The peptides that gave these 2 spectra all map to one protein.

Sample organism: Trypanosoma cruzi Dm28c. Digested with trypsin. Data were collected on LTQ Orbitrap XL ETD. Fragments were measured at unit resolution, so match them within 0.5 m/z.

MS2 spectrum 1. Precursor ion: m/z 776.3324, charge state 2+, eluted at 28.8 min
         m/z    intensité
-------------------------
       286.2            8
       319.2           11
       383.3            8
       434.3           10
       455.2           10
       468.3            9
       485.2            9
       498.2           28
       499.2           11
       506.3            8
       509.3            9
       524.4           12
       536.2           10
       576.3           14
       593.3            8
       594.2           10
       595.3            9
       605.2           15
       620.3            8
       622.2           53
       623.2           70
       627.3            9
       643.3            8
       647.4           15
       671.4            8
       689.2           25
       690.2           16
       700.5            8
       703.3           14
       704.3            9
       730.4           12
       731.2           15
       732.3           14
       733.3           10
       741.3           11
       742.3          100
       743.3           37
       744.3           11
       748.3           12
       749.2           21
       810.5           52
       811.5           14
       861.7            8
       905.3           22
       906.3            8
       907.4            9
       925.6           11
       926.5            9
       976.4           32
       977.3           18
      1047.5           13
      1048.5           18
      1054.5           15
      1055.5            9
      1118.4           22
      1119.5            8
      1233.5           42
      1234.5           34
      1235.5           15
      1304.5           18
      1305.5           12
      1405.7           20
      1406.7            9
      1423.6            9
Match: [Gln->pyro-Glu]-QRDDEDYAAADATK
Conf.: confident
Peak identities: 319.2 -> y3 +ATK, 434.3 -> y4 +D, 576.3 -> y6 +AA, 647.4 -> y7 +A, 810.5 -> y8 +Y, 925.6 -> y9 +D, 1054.5 -> y10 +E, 383.3 -> b3 +[Gln->pyro-Glu]-QRD, 498.2 -> b4 +D, 627.3 -> b5 +E, 742.3 -> b6 +D, 905.3 -> b7 +Y, 976.4 -> b8 +A, 1047.5 -> b9 +A, 524.4 -> b9^2+, 1118.4 -> b10 +A, 1233.5 -> b11 +D, 1304.5 -> b12 +A, 1405.7 -> b13 +T, 907.4 -> y9-H2O, 1423.6 -> y13-NH3, 499.2 -> b4 isotope, 743.3 -> b6 isotope, 811.5 -> y8 isotope, 906.3 -> b7 isotope, 977.3 -> b8 isotope, 1055.5 -> y10 isotope, 1119.5 -> b10 isotope, 1234.5 -> b11 isotope, 1305.5 -> b12 isotope, 1406.7 -> b13 isotope

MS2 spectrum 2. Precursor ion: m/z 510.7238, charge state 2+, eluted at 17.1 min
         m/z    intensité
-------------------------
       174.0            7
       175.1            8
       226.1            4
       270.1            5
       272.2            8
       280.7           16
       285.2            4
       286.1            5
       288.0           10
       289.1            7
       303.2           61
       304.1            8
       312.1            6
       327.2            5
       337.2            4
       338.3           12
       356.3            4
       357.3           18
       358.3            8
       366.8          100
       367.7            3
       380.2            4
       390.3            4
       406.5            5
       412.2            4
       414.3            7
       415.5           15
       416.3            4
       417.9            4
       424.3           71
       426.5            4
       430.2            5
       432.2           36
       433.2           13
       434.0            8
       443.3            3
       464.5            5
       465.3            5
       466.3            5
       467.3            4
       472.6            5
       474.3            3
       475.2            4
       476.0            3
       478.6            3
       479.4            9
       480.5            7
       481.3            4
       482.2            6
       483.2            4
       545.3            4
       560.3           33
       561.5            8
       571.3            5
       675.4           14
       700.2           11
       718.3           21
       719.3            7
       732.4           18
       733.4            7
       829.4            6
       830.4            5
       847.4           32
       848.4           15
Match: [Acetyl]-MDGDKEQR
Conf.: confident
Peak identities: 175.1 -> y1 +R, 303.2 -> y2 +Q, 432.2 -> y3 +E, 560.3 -> y4 +K, 280.7 -> y4^2+, 675.4 -> y5 +D, 338.3 -> y5^2+, 732.4 -> y6 +G, 366.8 -> y6^2+, 847.4 -> y7 +D, 424.3 -> y7^2+, 174.0 -> b1 +[Acetyl]-M, 718.3 -> b6, 285.2 -> y2-H2O, 414.3 -> y3-H2O, 571.3 -> b5-H2O, 700.2 -> b6-H2O, 433.2 -> y3 isotope, 561.5 -> y4 isotope, 719.3 -> b6 isotope, 733.4 -> y6 isotope, 848.4 -> y7 isotope

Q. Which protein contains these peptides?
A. Bms1-type G domain-containing protein (TCDM_07080, V5DBA6).

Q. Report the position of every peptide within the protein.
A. MDGDKEQR (1-8), QRDDEDYAAADATK (1099-1112).

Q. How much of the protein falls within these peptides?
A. Residue count: 22 covered of 1224 total (2%).